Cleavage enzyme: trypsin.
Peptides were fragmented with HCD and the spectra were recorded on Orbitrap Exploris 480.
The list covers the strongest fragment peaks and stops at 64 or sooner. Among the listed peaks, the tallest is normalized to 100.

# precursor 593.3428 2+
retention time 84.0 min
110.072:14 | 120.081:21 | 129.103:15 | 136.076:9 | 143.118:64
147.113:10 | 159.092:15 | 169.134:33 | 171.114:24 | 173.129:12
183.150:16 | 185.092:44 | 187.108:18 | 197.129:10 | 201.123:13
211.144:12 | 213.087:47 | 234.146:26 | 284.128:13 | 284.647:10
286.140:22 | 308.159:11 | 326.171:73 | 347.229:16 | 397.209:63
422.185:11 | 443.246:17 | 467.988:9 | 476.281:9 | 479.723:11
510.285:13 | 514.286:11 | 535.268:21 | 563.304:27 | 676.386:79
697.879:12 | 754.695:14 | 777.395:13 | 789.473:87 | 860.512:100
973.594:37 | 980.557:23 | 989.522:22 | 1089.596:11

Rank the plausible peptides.
DPLAILSEISK
Match probability: 0.99

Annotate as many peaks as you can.
y1 = 147.113 | y2 = 234.146 | y3 = 347.229 | y5 = 563.304 | y6 = 676.386 | y7 = 789.473 | y8 = 860.512 | y9 = 973.594 | b2 = 213.087 | b3 = 326.171 | b4 = 397.209 | y1-18 = 129.103 | b3-18 = 308.159 | a2 = 185.092 | internal LS-28 = 173.129 | internal PL-28 = 183.150 | internal LS = 201.123 | internal PL = 211.144

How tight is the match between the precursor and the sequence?
Compared with the calculated m/z (593.3399), the error amounts to +4.9 ppm.

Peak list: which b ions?
b2, b3 and b4.